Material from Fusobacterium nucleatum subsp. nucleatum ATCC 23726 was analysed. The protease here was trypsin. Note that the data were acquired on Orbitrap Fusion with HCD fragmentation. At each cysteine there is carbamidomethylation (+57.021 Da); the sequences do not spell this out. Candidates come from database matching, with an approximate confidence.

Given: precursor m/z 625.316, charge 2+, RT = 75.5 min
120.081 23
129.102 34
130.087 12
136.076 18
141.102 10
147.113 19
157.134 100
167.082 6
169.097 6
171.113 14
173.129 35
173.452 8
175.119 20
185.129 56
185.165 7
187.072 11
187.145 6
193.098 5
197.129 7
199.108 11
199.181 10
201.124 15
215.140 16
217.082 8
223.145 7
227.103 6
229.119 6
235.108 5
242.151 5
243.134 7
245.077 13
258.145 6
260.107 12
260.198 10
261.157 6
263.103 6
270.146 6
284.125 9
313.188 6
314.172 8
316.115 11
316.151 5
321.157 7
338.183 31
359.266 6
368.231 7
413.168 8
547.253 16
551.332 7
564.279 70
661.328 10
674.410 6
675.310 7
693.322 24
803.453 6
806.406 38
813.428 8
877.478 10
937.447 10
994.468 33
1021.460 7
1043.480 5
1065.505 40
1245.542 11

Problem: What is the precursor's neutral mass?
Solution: The m/z less the proton mass (1.00728), all multiplied by 2, is 1248.617 Da.

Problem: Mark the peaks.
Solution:
ion	m/z
y1	175.12
y2	338.18
y4	564.28
y5	693.32
y6	806.41
y7	937.45
y8	994.47
y9	1065.51
b2	185.13
b4	313.19
y2-NH3	321.16
y4-NH3	547.25
y5-H2O	675.31
a2	157.13
internal EP-CO	199.11
internal LE-CO	215.14
internal EP	227.10
internal LAG	242.15
internal LE	243.13
internal AGM	260.11
immonium Y	136.08

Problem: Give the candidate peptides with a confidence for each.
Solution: ALAGMLEPEYR - 99%

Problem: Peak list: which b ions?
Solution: b2 and b4.

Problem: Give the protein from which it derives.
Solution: Translation initiation factor IF-2 (infB, Q8R5Z1), residues 628 to 638.

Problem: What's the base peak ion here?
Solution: That peak, m/z 157.134, is a2: the first 2 residues (AL), charge 1+, minus CO.